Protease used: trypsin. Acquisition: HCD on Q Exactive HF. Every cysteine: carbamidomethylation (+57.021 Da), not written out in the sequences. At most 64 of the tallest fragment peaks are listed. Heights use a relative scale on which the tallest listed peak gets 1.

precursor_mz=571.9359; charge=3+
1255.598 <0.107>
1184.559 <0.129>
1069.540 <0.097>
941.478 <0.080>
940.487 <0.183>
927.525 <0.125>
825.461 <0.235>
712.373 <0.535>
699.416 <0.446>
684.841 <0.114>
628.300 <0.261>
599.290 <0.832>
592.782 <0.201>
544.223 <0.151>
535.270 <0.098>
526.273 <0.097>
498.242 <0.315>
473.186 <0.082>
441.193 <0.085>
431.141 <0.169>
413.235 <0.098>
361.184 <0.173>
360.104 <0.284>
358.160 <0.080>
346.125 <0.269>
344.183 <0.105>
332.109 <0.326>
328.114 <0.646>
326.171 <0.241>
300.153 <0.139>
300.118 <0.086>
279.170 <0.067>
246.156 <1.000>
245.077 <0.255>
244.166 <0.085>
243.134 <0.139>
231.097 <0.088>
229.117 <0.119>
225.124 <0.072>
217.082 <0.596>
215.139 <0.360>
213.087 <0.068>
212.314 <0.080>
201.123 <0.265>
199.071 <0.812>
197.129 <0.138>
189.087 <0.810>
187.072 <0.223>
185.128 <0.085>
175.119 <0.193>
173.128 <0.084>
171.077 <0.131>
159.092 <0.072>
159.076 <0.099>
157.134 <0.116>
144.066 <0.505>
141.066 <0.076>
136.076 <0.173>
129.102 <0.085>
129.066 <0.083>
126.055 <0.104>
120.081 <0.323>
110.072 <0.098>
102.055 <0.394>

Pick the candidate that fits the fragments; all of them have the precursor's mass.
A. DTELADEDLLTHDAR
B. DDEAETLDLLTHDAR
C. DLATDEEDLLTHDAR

Option A, DTELADEDLLTHDAR. In terms of matched b and y ions, the counts are 19 for A, 12 for B and 13 for C.

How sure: 99%
Fragment ions: {"246.156": "y2", "599.290": "y5", "199.071": "b2-H2O", "189.087": "a2", "328.114": "b3-H2O", "217.082": "b2", "712.373": "y6", "102.055": "E immonium", "215.139": "int(LT)", "498.242": "y4", "360.104": "int(DED)", "346.125": "b3", "201.123": "int(DL-CO)", "628.300": "y11++", "245.077": "int(DE)", "326.171": "int(TEL-H2O)", "825.461": "y7", "187.072": "int(AD)", "592.782": "y10++", "175.119": "y1", "940.487": "y8", "361.184": "y3", "431.141": "int(ADED)", "300.153": "y5++", "243.134": "int(EL)", "197.129": "int(LT-H2O)", "1184.559": "y10", "229.117": "int(DL)", "157.134": "int(LA-CO)", "684.841": "y12++", "1255.598": "y11", "344.183": "int(TEL)", "159.076": "int(AD-CO)", "413.235": "y7++", "535.270": "y9++", "110.072": "H immonium", "1069.540": "y9", "231.097": "int(TE)", "185.128": "int(LA)", "441.193": "b4-H2O", "473.186": "int(DEDL)", "358.160": "int(EDL)", "225.124": "int(EL-H2O)", "213.087": "int(TE-H2O)"}